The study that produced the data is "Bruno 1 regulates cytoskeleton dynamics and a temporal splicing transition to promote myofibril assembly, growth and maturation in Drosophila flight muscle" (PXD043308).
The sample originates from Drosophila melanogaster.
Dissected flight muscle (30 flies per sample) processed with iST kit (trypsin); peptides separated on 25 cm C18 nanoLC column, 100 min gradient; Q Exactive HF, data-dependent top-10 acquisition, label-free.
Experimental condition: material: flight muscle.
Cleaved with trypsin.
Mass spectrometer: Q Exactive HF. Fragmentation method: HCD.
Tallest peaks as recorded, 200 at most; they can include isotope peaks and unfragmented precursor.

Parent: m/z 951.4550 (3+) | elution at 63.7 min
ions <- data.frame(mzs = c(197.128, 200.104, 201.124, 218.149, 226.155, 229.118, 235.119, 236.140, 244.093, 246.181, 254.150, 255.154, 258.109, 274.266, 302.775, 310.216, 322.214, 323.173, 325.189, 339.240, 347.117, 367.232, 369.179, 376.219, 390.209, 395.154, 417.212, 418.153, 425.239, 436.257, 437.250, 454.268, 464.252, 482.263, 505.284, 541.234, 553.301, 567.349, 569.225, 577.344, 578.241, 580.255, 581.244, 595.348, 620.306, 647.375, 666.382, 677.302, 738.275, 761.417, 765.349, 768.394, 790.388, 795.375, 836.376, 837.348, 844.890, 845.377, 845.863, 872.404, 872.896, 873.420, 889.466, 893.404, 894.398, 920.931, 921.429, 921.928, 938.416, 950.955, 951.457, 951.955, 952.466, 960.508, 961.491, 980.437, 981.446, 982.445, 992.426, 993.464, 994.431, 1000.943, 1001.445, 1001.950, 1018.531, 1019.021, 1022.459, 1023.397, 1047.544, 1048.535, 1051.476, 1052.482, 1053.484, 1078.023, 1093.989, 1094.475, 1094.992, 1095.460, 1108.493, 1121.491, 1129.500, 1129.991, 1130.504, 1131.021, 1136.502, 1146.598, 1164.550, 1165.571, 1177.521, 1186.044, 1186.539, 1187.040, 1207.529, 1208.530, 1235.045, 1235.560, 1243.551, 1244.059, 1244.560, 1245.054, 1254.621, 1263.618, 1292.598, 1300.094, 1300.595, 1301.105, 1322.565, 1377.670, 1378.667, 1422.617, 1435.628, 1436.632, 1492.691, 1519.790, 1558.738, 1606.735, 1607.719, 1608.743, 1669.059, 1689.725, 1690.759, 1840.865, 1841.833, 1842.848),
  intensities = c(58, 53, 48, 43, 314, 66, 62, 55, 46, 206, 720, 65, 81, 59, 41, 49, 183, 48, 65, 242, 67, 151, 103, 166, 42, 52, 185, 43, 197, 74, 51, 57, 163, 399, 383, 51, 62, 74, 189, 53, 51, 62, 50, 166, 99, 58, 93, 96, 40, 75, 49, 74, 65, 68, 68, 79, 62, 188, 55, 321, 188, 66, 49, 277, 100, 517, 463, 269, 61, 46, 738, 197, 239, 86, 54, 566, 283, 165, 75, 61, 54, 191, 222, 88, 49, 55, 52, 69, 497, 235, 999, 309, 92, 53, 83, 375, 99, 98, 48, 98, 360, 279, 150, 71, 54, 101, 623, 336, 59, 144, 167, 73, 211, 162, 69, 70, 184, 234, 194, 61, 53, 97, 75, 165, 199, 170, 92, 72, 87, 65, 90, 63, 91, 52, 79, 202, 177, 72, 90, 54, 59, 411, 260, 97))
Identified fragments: 246.181 = y_2+ +VK, 505.284 = y_4+ +C[+57.0215]V, 620.306 = y_5+ +D, 836.376 = y_7+ +SE, 893.404 = y_8+ +G, 980.437 = y_9+ +S, 1051.476 = y_10+ +A, 1164.550 = y_11+ +I, 1263.618 = y_12+ +V, 1377.670 = y_13+ +N, 1492.691 = y_14+ +D, 1606.735 = y_15+ +N, 872.404 = y_16++ +H, 1840.865 = y_17+ +P, 920.931 = y_17++, 1000.943 = y_18++ +C[+57.0215], 1093.989 = y_19++ +W, 1129.500 = y_20++ +A, 1186.044 = y_21++ +I, 1243.551 = y_22++ +D, 1300.094 = y_23++ +L, 254.150 = b_3+ +GPV, 367.232 = b_4+ +L, 482.263 = b_5+ +D, 595.348 = b_6+ +I, 666.382 = b_7+ +A, 795.375 = b_14++, 844.890 = b_15++ +V, 992.426 = y_18-NH3++, 1177.521 = y_21-NH3++, 1235.045 = y_22-NH3++, 236.140 = b_3-H2O+, 464.252 = b_5-H2O+, 577.344 = b_6-H2O+, 1108.493 = b_21-NH3++, 226.155 = a_3+, 339.240 = a_4+, 454.268 = a_5+, 567.349 = a_6+, 197.128 = int(PV), 201.124 = int(LD-CO), 229.118 = int(LD), 235.119 = int(PH), 347.117 = int(WC[+57.0215]), 418.153 = int(AWC[+57.0215]), 425.239 = int(PVLD), 677.302 = int(PHNDNV), 255.154 = b_3+ iso1, 921.429 = y_17++ iso1, 921.928 = y_17++ iso2, 981.446 = y_9+ iso1, 982.445 = y_9+ iso2, 1001.445 = y_18++ iso1, 1001.950 = y_18++ iso2, 1052.482 = y_10+ iso1, 1053.484 = y_10+ iso2, 1186.539 = y_21++ iso1, 1187.040 = y_21++ iso2, 1244.059 = y_22++ iso1, 1244.560 = y_22++ iso2, 1245.054 = y_22++ iso3, 1300.595 = y_23++ iso1, 1301.105 = y_23++ iso2, 1378.667 = y_13+ iso1
Sequences that fit:
  GPVLDIAWC[+57.0215]PHNDNVIASGSEDC[+57.0215]VVK (prob. 0.99)
Calculated monoisotopic mass: 2851.3269 Da
Intensity explained: 59%
Protein's organism: Drosophila melanogaster
Observed mass: 2851.343 Da
Residues the ladder does not order: G1-V3, S20-E21, C23-V24, V25-K26